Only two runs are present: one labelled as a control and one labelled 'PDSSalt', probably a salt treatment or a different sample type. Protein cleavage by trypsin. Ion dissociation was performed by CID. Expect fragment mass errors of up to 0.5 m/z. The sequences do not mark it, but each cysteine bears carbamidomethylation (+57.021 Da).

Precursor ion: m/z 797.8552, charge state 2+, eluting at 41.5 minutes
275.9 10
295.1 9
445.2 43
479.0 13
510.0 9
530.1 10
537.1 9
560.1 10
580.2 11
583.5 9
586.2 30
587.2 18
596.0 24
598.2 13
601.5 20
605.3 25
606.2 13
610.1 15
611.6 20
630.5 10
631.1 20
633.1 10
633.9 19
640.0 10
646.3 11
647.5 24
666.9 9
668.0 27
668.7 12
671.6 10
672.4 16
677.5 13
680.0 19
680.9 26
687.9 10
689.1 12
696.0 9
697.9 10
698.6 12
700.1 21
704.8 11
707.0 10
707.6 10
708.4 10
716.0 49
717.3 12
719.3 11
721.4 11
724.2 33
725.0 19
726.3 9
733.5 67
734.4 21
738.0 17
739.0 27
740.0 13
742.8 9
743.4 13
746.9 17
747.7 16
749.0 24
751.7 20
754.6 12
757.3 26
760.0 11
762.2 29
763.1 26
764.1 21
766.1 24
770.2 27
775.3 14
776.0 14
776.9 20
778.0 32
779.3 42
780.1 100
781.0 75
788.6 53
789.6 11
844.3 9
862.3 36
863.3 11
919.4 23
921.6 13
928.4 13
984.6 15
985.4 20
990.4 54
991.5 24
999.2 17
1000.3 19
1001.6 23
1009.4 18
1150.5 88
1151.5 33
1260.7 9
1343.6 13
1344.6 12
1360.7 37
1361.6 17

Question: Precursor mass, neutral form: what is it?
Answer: M = (m/z − 1.00728) × 2 = 1593.696 Da.

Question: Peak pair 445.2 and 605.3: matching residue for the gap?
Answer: Delta = 160.1; match: cysteine (C) with carbamidomethylation (residue mass 160.0).

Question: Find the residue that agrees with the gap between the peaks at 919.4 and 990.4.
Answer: That is a gap of 71.0, so it matches alanine (A) (residue mass 71.0).

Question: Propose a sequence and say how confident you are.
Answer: {"KEQEAFEGACPISE": "99%"}

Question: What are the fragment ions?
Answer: [(445.2, "y4"), (586.2, "b5"), (605.3, "y5"), (606.2, "y5+i"), (724.2, "b13²⁺"), (733.5, "b6 or y7"), (788.6, "p-H2O²⁺"), (844.3, "b7-H2O or y8-H2O"), (862.3, "y8"), (863.3, "y8+i"), (919.4, "b8"), (990.4, "b9"), (991.5, "b9+i"), (1009.4, "y9"), (1150.5, "b10"), (1151.5, "b10+i"), (1360.7, "b12"), (1361.6, "b12+i")]

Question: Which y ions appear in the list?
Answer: y4, y5, y8 and y9.

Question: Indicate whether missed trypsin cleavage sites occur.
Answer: The chain stayed uncut after K1, which makes 1.